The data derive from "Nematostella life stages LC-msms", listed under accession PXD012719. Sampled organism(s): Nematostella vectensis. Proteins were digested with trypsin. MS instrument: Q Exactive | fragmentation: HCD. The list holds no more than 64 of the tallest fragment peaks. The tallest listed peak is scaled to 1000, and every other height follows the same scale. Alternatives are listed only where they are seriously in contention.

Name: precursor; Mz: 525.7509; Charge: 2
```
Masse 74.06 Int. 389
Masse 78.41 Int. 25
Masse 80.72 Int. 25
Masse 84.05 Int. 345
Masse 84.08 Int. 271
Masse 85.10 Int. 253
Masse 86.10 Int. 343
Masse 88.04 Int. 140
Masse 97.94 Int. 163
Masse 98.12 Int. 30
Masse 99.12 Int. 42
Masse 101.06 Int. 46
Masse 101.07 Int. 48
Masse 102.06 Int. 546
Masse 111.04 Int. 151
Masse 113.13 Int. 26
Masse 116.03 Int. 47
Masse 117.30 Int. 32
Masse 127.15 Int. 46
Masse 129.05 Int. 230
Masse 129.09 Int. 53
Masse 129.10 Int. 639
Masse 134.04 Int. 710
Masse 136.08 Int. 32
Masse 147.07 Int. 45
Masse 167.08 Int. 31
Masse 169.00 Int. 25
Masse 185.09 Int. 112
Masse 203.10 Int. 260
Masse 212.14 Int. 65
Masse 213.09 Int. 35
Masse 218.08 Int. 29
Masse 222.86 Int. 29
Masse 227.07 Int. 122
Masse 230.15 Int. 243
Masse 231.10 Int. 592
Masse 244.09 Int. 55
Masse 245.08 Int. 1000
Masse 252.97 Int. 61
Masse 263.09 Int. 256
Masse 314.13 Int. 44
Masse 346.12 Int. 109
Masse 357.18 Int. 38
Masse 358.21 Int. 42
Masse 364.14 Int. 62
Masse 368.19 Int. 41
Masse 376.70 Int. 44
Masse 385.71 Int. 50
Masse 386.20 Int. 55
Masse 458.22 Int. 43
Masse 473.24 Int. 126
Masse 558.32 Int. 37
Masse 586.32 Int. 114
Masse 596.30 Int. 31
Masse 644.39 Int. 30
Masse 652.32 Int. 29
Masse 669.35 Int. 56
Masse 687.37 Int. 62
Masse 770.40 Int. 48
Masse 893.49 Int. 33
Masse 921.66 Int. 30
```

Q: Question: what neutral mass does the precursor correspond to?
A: It comes to 1049.487 Da, via (m/z − 1.00728) × 2.

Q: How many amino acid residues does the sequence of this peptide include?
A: 9 residues long.

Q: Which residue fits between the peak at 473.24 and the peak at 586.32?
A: Gap of 113.08 observed, consistent with residue mass 113.08 for leucine or isoleucine (L/I).

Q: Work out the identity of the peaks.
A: a1 at 74.06, immonium E-H2O at 84.05, immonium K-NH3 at 84.08, immonium L/I at 86.10, immonium D at 88.04, immonium Q at 101.07, immonium E at 102.06, y1-H2O at 116.03, y1 at 134.04, int(TT-H2O) at 185.09, int(TT) at 203.10, b2-H2O at 212.14, int(TE-H2O) at 213.09, b2 at 230.15, int(TE) at 231.10, int(QD) at 244.09, y2-H2O at 245.08, y2 at 263.09, y3-H2O at 346.12, b3 at 358.21, y3 at 364.14, b7-H2O^2 at 385.71, int(QDLT) at 458.22, b4 at 473.24, a5 at 558.32, b5 at 586.32, b6-H2O at 669.35, b6 at 687.37, b7-H2O at 770.40

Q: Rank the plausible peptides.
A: TKQDLTTED
Estimated confidence: 99%
Competing matches: none

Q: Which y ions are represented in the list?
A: y1, y2 and y3.

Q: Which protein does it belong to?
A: Vitellogenin (NEMVEDRAFT_v1g205229, A7S177), residues 392 to 400.